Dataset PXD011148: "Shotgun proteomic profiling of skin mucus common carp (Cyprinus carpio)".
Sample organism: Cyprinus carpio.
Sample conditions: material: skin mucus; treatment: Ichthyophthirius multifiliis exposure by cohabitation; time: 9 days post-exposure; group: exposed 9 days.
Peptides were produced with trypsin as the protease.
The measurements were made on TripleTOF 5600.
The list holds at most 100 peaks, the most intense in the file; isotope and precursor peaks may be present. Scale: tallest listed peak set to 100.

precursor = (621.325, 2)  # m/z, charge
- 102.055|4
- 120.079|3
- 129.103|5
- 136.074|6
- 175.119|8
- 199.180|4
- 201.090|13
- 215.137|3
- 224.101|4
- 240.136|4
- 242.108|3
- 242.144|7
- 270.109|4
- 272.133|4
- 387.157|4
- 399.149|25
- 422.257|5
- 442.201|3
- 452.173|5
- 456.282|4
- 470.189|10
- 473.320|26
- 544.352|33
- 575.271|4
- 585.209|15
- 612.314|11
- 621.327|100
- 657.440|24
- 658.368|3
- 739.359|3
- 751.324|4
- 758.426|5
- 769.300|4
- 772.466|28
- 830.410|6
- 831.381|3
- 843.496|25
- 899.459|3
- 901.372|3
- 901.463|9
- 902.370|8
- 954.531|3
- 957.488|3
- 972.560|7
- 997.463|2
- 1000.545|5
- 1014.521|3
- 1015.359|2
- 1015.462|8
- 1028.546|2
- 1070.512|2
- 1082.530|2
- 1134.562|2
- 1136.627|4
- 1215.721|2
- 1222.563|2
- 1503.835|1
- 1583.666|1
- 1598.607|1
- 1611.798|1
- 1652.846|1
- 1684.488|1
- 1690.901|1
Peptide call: (-17.03)-QSAEADIAGLKR
Assignment confidence: 99%
Other contenders: none
Elemental formula: C52H88N16O19
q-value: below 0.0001
Observed mass: 1240.635 Da
Ions assigned:
E immonium: 102.055
y1: 175.119
b3: 270.109
b4: 399.149
y8^2: 422.257
b5-18: 452.173
b5: 470.189
y4: 473.320
y5: 544.352
b6: 585.209
p-18^2: 612.314
p^2: 621.327
y6: 657.440
b8-18: 751.324
y7: 772.466
y8: 843.496
y9-18: 954.531
y9: 972.560